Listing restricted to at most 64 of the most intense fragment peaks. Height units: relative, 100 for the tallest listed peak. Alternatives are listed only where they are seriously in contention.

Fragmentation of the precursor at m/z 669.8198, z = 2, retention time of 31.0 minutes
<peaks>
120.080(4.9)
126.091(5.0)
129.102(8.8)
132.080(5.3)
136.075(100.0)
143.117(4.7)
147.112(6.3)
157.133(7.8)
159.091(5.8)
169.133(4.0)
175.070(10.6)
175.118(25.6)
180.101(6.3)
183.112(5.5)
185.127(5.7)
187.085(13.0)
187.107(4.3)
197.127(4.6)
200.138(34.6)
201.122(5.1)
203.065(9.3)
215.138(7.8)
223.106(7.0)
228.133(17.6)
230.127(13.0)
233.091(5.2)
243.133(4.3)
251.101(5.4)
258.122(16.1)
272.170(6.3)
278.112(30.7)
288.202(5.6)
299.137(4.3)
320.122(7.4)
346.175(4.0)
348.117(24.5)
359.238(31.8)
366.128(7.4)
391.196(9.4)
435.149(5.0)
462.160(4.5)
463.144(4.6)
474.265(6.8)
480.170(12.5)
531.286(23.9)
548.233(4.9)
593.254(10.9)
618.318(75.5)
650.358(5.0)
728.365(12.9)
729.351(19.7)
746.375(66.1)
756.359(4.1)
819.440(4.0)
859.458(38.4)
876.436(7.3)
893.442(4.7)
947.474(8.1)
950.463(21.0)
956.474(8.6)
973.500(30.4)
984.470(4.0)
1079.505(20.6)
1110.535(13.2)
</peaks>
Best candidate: DSYNLQSGDALR - 99%
Modified residues: none
Formula: C55H87N17O22
Error: +2.9 ppm
Intensity explained: 72%
Bonds covered: 10 of 11
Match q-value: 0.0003
Observed mass: 1337.625 Da
Order taken from the database: D1-S2
Explained peaks:
<peaks>
120.080(4.9) <unassigned>
126.091(5.0) <unassigned>
129.102(8.8) <unassigned>
132.080(5.3) <unassigned>
136.075(100.0) <immonium Y>
143.117(4.7) <unassigned>
147.112(6.3) <unassigned>
157.133(7.8) <int. AL-CO>
159.091(5.8) <unassigned>
169.133(4.0) <unassigned>
175.070(10.6) <a2>
175.118(25.6) <y1>
180.101(6.3) <unassigned>
183.112(5.5) <unassigned>
185.127(5.7) <int. AL>
187.085(13.0) <unassigned>
187.107(4.3) <unassigned>
197.127(4.6) <unassigned>
200.138(34.6) <int. NL-CO>
201.122(5.1) <unassigned>
203.065(9.3) <b2>
215.138(7.8) <unassigned>
223.106(7.0) <int. SY-CO>
228.133(17.6) <int. NL>
230.127(13.0) <unassigned>
233.091(5.2) <int. SY-H2O>
243.133(4.3) <unassigned>
251.101(5.4) <int. SY>
258.122(16.1) <unassigned>
272.170(6.3) <unassigned>
278.112(30.7) <int. YN>
288.202(5.6) <y2>
299.137(4.3) <unassigned>
320.122(7.4) <unassigned>
346.175(4.0) <unassigned>
348.117(24.5) <b3-H2O>
359.238(31.8) <y3>
366.128(7.4) <b3>
391.196(9.4) <int. YNL>
435.149(5.0) <unassigned>
462.160(4.5) <b4-H2O>
463.144(4.6) <b4-NH3>
474.265(6.8) <y4>
480.170(12.5) <b4>
531.286(23.9) <y5>
548.233(4.9) <unassigned>
593.254(10.9) <b5>
618.318(75.5) <y6>
650.358(5.0) <unassigned>
728.365(12.9) <y7-H2O>
729.351(19.7) <y7-NH3>
746.375(66.1) <y7>
756.359(4.1) <unassigned>
819.440(4.0) <unassigned>
859.458(38.4) <y8>
876.436(7.3) <unassigned>
893.442(4.7) <unassigned>
947.474(8.1) <unassigned>
950.463(21.0) <unassigned>
956.474(8.6) <y9-NH3>
973.500(30.4) <y9>
984.470(4.0) <unassigned>
1079.505(20.6) <unassigned>
1110.535(13.2) <unassigned>
</peaks>

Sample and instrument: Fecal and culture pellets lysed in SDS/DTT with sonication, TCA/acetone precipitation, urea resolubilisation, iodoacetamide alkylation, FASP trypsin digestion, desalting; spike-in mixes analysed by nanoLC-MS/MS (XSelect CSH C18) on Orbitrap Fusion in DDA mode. Sample conditions: organism: mouse gut microbiome with Escherichia coli spike-in; material: feces peptides spiked with E. coli peptides; treatment: 13C-labeled E. coli peptide spike-in; dose: 50 atom% 13C. Protein digestion was performed with trypsin. Precursors were fragmented using HCD; instrument: Orbitrap Fusion.